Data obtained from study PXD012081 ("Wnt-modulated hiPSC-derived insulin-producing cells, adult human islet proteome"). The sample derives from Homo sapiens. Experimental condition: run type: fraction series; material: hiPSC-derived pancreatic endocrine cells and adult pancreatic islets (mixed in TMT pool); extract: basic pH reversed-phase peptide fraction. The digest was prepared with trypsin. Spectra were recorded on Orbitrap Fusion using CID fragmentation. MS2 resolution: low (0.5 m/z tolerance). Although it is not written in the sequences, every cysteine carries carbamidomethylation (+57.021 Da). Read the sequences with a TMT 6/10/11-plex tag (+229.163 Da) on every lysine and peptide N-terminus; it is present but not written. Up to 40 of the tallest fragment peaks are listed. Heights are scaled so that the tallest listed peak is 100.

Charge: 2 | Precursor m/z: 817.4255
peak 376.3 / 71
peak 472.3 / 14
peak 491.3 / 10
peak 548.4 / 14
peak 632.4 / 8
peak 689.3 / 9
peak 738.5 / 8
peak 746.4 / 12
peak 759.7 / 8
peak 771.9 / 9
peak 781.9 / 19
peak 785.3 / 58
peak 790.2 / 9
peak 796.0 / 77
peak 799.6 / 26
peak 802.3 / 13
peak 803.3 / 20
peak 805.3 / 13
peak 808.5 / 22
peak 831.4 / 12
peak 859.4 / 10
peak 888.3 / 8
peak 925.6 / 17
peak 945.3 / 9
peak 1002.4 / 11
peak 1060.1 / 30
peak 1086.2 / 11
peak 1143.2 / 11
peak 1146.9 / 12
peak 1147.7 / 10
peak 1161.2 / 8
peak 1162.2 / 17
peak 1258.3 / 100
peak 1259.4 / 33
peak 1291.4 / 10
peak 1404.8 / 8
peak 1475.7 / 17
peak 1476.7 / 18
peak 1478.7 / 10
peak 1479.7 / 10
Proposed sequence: LECGGGPWGN[Deamidated]K, near certain
Modified residues: deamidation on N10; Molecular formula: C66[13C]8H114N16[15N]2O21S; Calculated monoisotopic mass: 1632.8336 Da; Mass error: +1.8 ppm; From protein: Aldehyde dehydrogenase 1A1 (ALDH1A1, P00352); Residues: 368-378; Protein's organism: Homo sapiens; Neutral mass: 1632.836 Da; Order taken from the database: P7-W8
Peak assignments: 376.3 (y1), 472.3 (b2), 491.3 (y2), 548.4 (y3), 632.4 (b3), 689.3 (b4), 746.4 (b5), 785.3 (b6-H2O), 803.3 (b6), 808.5 (p-H2O++), 831.4 (y5), 888.3 (y6), 945.3 (y7), 1002.4 (y8), 1143.2 (b9), 1258.3 (b10), 1259.4 (b10 M+1), 1291.4 (y10)